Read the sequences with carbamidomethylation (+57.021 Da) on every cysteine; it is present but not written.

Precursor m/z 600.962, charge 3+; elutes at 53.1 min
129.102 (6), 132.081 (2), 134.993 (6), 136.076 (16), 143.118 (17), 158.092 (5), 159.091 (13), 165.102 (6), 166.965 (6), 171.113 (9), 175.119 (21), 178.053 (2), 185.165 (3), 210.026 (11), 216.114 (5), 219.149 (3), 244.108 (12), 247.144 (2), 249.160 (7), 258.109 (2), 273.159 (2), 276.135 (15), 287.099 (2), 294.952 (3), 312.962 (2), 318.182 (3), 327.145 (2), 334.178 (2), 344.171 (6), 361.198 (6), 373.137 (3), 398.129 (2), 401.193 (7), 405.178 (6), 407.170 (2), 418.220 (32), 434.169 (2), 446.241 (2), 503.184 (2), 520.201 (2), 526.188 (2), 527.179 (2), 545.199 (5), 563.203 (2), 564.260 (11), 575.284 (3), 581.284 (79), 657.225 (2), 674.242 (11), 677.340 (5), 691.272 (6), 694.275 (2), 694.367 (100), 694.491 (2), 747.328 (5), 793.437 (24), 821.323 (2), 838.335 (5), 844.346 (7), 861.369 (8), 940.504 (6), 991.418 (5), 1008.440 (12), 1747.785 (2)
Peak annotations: 175.119 y(1), 361.198 y(2), 418.220 y(3), 581.284 y(4), 694.367 y(5), 793.437 y(6), 940.504 y(7), 171.113 b(2), 318.182 b(3), 446.241 b(4), 575.284 b(5), 747.328 b(7), 861.369 b(8), 1008.440 b(9), 158.092 y(1)-NH3, 344.171 y(2)-NH3, 401.193 y(3)-NH3, 564.260 y(4)-NH3, 677.340 y(5)-NH3, 844.346 b(8)-NH3, 991.418 b(9)-NH3, 143.118 a(2), 216.114 int(GW-CO), 219.149 int(VF-CO), 244.108 int(GW), 247.144 int(VF), 258.109 int(QE), 276.135 int(FQ), 287.099 int(DGN), 334.178 int(IYG), 373.137 int(QED), 405.178 int(FQE), 407.170 int(YGW), 434.169 int(DGNF), 520.201 int(FQED), 136.076 Imm-Y, 159.091 Imm-W
Top hit: AVFQEDGNFVIYGWR
How sure: firm
Modified residues: none; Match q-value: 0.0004; Organism: Salmo salar; Order not shown by the fragments: A1-V2, D6-G7

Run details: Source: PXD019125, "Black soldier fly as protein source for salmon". Sample organism: Salmo salar. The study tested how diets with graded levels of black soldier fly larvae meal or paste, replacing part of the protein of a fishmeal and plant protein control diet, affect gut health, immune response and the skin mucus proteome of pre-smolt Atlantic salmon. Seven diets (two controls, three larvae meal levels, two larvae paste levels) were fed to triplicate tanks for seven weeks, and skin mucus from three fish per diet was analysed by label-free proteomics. Skin mucus soluble protein (20 µg in PBS, pH 8 with ammonium bicarbonate) digested with trypsin overnight; nanoLC (Ultimate 3000) coupled to Q Exactive LC-MS/MS; MaxQuant label-free (MaxLFQ) quantification against salmon proteome. Sample conditions: material: skin mucus; time: 7 weeks of feeding. Proteins were proteolysed with trypsin. Fragmentation was carried out by HCD, with Q Exactive as the instrument.